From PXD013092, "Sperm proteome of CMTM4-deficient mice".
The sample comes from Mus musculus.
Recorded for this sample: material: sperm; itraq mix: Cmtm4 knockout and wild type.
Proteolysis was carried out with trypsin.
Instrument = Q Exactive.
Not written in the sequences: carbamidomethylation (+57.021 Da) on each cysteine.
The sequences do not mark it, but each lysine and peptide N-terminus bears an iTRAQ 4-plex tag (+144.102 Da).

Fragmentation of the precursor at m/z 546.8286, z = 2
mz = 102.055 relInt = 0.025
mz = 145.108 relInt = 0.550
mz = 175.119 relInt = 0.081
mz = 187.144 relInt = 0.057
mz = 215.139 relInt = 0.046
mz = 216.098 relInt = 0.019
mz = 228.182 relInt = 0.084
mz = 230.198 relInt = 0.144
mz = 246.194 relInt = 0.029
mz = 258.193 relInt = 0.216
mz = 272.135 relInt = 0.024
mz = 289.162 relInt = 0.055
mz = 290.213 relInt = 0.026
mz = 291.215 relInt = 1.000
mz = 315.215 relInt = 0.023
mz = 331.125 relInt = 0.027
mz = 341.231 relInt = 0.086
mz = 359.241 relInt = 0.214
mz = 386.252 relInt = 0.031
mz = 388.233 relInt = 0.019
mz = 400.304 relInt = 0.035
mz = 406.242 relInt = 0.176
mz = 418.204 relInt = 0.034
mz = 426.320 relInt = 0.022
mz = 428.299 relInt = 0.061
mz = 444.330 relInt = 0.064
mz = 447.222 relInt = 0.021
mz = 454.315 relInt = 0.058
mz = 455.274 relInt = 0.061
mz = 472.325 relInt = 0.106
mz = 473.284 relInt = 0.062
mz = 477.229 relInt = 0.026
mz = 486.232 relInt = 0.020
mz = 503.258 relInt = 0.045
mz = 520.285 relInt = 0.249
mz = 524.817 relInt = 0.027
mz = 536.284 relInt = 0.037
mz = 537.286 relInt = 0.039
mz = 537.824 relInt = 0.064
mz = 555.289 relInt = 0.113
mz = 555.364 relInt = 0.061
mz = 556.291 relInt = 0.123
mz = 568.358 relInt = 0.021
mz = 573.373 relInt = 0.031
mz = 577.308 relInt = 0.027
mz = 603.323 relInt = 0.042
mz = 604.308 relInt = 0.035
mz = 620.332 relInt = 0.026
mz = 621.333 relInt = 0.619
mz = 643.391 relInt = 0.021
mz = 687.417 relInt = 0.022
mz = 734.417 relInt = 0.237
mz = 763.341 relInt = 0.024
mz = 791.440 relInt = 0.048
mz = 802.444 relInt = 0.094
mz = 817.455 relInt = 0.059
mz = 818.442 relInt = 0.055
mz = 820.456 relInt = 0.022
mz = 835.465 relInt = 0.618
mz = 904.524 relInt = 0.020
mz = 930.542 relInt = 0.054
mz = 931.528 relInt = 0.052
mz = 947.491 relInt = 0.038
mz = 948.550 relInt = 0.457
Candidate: ITITNDK
How sure: almost certain, 99%
Also possible: none
Elemental formula: C42[13C]6H85N11[15N]2O15
Calculated monoisotopic mass: 1091.6430 Da
Precursor mass error: -0.3 ppm
Explained intensity: 73%
Backbone bonds with an ion: 6 of 6
Observed mass: 1091.643 Da
Order taken from the database: none
Annotated peaks:
mz = 102.055 relInt = 0.025 id = unknown
mz = 145.108 relInt = 0.550 id = cleaved tag
mz = 175.119 relInt = 0.081 id = unknown
mz = 187.144 relInt = 0.057 id = int. TI-CO
mz = 215.139 relInt = 0.046 id = int. TI
mz = 216.098 relInt = 0.019 id = int. TN
mz = 228.182 relInt = 0.084 id = unknown
mz = 230.198 relInt = 0.144 id = a1
mz = 246.194 relInt = 0.029 id = unknown
mz = 258.193 relInt = 0.216 id = b1
mz = 272.135 relInt = 0.024 id = unknown
mz = 289.162 relInt = 0.055 id = unknown
mz = 290.213 relInt = 0.026 id = unknown
mz = 291.215 relInt = 1.000 id = y1
mz = 315.215 relInt = 0.023 id = unknown
mz = 331.125 relInt = 0.027 id = int. TND
mz = 341.231 relInt = 0.086 id = b2-H2O
mz = 359.241 relInt = 0.214 id = b2
mz = 386.252 relInt = 0.031 id = unknown
mz = 388.233 relInt = 0.019 id = y2-H2O
mz = 400.304 relInt = 0.035 id = unknown
mz = 406.242 relInt = 0.176 id = y2
mz = 418.204 relInt = 0.034 id = unknown
mz = 426.320 relInt = 0.022 id = unknown
mz = 428.299 relInt = 0.061 id = unknown
mz = 444.330 relInt = 0.064 id = a3
mz = 447.222 relInt = 0.021 id = unknown
mz = 454.315 relInt = 0.058 id = b3-H2O
mz = 455.274 relInt = 0.061 id = unknown
mz = 472.325 relInt = 0.106 id = b3
mz = 473.284 relInt = 0.062 id = unknown
mz = 477.229 relInt = 0.026 id = unknown
mz = 486.232 relInt = 0.020 id = unknown
mz = 503.258 relInt = 0.045 id = y3-NH3
mz = 520.285 relInt = 0.249 id = y3
mz = 524.817 relInt = 0.027 id = unknown
mz = 536.284 relInt = 0.037 id = unknown
mz = 537.286 relInt = 0.039 id = unknown
mz = 537.824 relInt = 0.064 id = p-H2O++
mz = 555.289 relInt = 0.113 id = unknown
mz = 555.364 relInt = 0.061 id = b4-H2O
mz = 556.291 relInt = 0.123 id = unknown
mz = 568.358 relInt = 0.021 id = unknown
mz = 573.373 relInt = 0.031 id = b4
mz = 577.308 relInt = 0.027 id = unknown
mz = 603.323 relInt = 0.042 id = y4-H2O
mz = 604.308 relInt = 0.035 id = y4-NH3
mz = 620.332 relInt = 0.026 id = unknown
mz = 621.333 relInt = 0.619 id = y4
mz = 643.391 relInt = 0.021 id = unknown
mz = 687.417 relInt = 0.022 id = b5
mz = 734.417 relInt = 0.237 id = y5
mz = 763.341 relInt = 0.024 id = unknown
mz = 791.440 relInt = 0.048 id = unknown
mz = 802.444 relInt = 0.094 id = b6
mz = 817.455 relInt = 0.059 id = y6-H2O
mz = 818.442 relInt = 0.055 id = y6-NH3
mz = 820.456 relInt = 0.022 id = unknown
mz = 835.465 relInt = 0.618 id = y6
mz = 904.524 relInt = 0.020 id = unknown
mz = 930.542 relInt = 0.054 id = unknown
mz = 931.528 relInt = 0.052 id = unknown
mz = 947.491 relInt = 0.038 id = unknown
mz = 948.550 relInt = 0.457 id = unknown